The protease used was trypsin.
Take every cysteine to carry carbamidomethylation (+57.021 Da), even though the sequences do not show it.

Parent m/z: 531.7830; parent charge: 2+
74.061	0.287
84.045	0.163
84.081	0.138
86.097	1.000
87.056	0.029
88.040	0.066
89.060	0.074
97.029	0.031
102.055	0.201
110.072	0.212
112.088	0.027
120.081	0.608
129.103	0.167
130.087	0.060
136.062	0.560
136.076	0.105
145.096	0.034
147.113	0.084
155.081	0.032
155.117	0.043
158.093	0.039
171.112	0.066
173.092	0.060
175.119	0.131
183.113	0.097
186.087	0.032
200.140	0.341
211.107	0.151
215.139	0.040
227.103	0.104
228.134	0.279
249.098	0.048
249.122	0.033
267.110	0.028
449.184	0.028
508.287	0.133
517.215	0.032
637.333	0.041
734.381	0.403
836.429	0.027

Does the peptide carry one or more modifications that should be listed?
No.

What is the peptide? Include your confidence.
* NLTPEVSFR: confident

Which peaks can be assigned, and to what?
imm T at 74.061, imm E-H2O at 84.045, imm L/I at 86.097, a1 at 87.056, imm E at 102.055, imm R-NH3 at 112.088, imm F at 120.081, y1-NH3 at 158.093, y1 at 175.119, a2 at 200.140, b2-NH3 at 211.107, LT internal at 215.139, PE internal at 227.103, b2 at 228.134, y4 at 508.287, y5 at 637.333, y6 at 734.381

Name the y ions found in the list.
y1, y4, y5 and y6.

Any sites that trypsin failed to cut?
None were missed.

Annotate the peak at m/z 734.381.
m/z 734.381 is labelled y6, which refers to the last 6 residues (PEVSFR), charge 1+.

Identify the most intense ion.
It is imm L/I at m/z 86.097: the immonium ion of leucine or isoleucine.